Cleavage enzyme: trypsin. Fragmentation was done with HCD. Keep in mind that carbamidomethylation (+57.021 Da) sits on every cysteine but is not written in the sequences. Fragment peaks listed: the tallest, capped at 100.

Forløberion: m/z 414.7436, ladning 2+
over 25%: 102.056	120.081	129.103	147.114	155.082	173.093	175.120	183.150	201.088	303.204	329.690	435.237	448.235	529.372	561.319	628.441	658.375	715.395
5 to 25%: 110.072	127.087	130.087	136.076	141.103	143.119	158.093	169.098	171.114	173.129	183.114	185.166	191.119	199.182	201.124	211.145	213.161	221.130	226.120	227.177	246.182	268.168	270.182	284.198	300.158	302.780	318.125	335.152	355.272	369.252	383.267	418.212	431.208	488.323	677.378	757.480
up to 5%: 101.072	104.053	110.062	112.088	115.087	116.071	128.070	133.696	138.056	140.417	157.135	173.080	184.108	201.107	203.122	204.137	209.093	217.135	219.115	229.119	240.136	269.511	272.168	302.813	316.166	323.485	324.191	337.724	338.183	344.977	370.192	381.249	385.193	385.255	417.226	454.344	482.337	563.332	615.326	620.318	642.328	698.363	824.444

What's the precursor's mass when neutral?
From (m/z − 1.00728) × 2 we get 827.473 Da.

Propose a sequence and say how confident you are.
LGPLLCR 99%

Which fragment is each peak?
{"175.120": "y1", "335.152": "y2", "448.235": "y3", "561.319": "y4", "658.375": "y5", "329.690": "y5^2+", "715.395": "y6", "171.114": "b2", "268.168": "b3", "381.249": "b4", "158.093": "y1-17", "318.125": "y2-17", "431.208": "y3-17", "698.363": "y6-17", "143.119": "a2", "112.088": "immonium R-17"}

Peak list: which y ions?
y1, y2, y3, y4, y5 and y6.

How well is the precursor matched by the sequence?
Theoretical m/z 414.7416; mass error +4.7 ppm.

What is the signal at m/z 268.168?
The signal at m/z 268.168 corresponds to b3, namely the first 3 residues (LGP), charge 1+.